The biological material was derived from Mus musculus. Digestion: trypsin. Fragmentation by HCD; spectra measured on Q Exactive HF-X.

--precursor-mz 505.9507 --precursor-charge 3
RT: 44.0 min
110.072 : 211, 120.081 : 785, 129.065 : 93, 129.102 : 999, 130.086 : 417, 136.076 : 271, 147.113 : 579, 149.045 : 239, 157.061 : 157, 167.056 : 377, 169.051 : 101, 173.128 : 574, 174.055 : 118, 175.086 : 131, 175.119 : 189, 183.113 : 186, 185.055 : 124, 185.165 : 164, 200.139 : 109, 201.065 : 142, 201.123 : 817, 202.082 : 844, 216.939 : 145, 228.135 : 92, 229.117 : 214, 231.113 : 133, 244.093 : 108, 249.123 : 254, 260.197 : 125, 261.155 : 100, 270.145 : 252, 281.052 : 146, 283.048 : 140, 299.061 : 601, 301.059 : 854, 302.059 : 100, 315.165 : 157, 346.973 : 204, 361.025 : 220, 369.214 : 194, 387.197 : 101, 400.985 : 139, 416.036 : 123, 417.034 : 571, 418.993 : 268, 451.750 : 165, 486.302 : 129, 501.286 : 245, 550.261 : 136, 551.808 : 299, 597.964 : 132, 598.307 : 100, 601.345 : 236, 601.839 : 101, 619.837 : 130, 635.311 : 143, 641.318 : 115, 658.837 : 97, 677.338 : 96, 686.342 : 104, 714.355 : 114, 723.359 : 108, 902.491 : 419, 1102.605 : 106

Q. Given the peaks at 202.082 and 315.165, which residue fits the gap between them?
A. The spacing of 113.083 matches leucine or isoleucine (L/I), whose residue mass is 113.084.

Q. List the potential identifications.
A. SNIVTVGDVKEINK
Match confidence: 99%

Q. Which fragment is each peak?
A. y(1) (147.11), y(2) (261.16), y(8) (902.49), y(8)++ (451.75), y(9)++ (501.29), y(10) (1102.61), y(10)++ (551.81), y(11)++ (601.35), b(2) (202.08), b(3) (315.17), y(1)-H2O (129.10), y(1)-NH3 (130.09), b(2)-NH3 (185.06), b(12)-NH3++ (619.84)

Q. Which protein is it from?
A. Utrophin (Utrn, E9Q6R7), residues 2249 to 2262.

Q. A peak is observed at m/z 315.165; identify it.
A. The ion at m/z 315.165 is b(3), corresponding to the first 3 residues (SNI), charge 1+.